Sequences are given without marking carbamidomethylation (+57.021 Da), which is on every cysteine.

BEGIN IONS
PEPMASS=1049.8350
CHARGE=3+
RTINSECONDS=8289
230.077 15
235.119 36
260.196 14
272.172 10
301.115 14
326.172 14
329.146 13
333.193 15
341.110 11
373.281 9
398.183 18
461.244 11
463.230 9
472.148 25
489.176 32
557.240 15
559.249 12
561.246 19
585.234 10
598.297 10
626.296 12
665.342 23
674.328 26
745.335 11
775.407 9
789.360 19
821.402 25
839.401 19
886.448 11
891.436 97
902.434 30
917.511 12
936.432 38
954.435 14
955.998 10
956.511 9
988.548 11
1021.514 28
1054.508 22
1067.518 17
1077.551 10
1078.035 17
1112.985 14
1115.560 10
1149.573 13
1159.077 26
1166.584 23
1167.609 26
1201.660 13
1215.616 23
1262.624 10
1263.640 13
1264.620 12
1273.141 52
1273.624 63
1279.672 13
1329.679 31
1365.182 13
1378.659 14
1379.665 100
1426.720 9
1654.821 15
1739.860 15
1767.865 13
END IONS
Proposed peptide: GMDNAIDLYNEYRIVPDLYPEGFQWK with an M+1 precursor (0.90)
Modifications: none
Formula: C145H208N34O43S
Theoretical neutral mass: 3145.4855 Da
Bonds covered: 13 of 25
Residues whose order the peaks leave open: G1-N4, N10-E11, Y12-V15, P16-L18, P20-E21, G22-F23, W25-K26
Annotated peaks: internal DN = 230.077; internal DNA = 301.115; internal PDL = 326.172; y2+ = 333.193; y3+ = 461.244; b5-NH3+ = 472.148; b5+ = 489.176; b6-NH3+ = 585.234; y5+ = 665.342; internal PEGFQW = 745.335; y7+ = 891.436; y15++ = 955.998; y8+ = 1054.508; y17++ = 1077.551; y9-H2O+ = 1149.573; y18++ = 1159.077; y19++ = 1215.616; y10-H2O+ = 1264.620; y20++ = 1273.141; y21++ = 1329.679; y22++ = 1365.182; y11+ = 1379.665; a15+ = 1739.860; b15+ = 1767.865

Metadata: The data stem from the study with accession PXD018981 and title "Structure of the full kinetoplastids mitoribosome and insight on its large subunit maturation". Organisms in this study: Leishmania tarentolae and Trypanosoma cruzi cruzi. Proteins were digested with trypsin. Acquisition was done on Q Exactive.